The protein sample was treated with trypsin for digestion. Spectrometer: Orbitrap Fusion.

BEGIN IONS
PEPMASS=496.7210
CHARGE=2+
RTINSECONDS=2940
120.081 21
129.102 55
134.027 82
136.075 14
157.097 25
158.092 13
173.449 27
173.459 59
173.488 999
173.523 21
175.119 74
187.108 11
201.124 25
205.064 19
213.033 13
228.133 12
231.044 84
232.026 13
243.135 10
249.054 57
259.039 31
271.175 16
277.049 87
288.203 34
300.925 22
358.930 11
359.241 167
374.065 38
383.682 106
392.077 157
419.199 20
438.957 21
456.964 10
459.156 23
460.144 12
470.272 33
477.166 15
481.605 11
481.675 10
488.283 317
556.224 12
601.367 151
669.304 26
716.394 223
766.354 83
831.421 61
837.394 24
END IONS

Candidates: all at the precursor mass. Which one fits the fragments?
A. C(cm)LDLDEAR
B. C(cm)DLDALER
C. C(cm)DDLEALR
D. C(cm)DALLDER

The answer is C(cm)DDLEALR, option C. How many b and y ions match? 2 for A, 5 for B, 9 for C and 4 for D.

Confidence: 99%
Marked peaks: 175.119 is y1; 288.203 is y2; 359.241 is y3; 488.283 is y4; 601.367 is y5; 716.394 is y6; 831.421 is y7; 277.049 is b2; 392.077 is b3; 158.092 is y1-NH3; 271.175 is y2-NH3; 470.272 is y4-H2O; 259.039 is b2-H2O; 374.065 is b3-H2O; 134.027 is a1; 249.054 is a2; 243.135 is int. LE